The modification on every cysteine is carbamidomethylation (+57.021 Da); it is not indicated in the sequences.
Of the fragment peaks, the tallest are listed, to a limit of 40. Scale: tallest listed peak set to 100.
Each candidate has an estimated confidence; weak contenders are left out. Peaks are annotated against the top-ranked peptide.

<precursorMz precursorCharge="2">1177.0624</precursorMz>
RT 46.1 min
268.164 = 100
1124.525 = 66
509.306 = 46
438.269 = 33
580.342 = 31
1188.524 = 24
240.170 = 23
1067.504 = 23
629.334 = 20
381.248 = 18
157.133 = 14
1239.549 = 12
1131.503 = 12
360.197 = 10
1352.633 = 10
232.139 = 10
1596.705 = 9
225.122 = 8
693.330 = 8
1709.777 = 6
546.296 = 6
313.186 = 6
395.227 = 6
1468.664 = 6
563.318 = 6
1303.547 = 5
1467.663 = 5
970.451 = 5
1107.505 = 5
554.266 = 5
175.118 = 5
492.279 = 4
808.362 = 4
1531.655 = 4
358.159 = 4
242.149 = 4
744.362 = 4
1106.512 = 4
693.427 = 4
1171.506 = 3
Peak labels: [(268.164, "b2"), (1124.525, "y11-CH4SO"), (509.306, "b5"), (438.269, "b4"), (580.342, "b6"), (1188.524, "y11"), (240.170, "a2"), (1067.504, "y10-CH4SO"), (629.334, "y6-CH4SO"), (381.248, "b3"), (1239.549, "y12-CH4SO"), (1131.503, "y10"), (360.197, "y3"), (1352.633, "y13-CH4SO"), (232.139, "y2"), (1596.705, "y15-CH4SO"), (693.330, "y6"), (546.296, "y5"), (313.186, "int IGAA"), (1468.664, "y14-CH4SO isotope"), (563.318, "b6-NH3"), (1303.547, "y12"), (1467.663, "y14-CH4SO"), (970.451, "y9-CH4SO"), (1107.505, "y21^2+"), (175.118, "y1"), (492.279, "b5-NH3"), (808.362, "y7"), (1531.655, "y14"), (358.159, "int IED"), (242.149, "int QI"), (744.362, "y7-CH4SO"), (693.427, "b7"), (1171.506, "y11-NH3")]
Suggested sequence: (+26)-IQIGAAIEDLDGPPEDM(ox)SVQGR
Certainty: 90%
Alternatives: -
Error: -7.0 ppm | Share of listed intensity explained: 93% | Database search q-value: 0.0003 | Protein match: Cell shape-determining protein MreB (mreB, A5FJX8) | Protein positions: 209-230 | Species: Flavobacterium johnsoniae | Measured neutral mass: 2352.110 Da

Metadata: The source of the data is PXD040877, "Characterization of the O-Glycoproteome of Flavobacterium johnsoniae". The sample comes from Flavobacterium johnsoniae UW101. Experimental condition: strain: UW101; material: soluble fraction; extract: SDS-PAGE gel bands, trypsin digest. The protease here was trypsin. For these measurements the instrument was Orbitrap Fusion Lumos.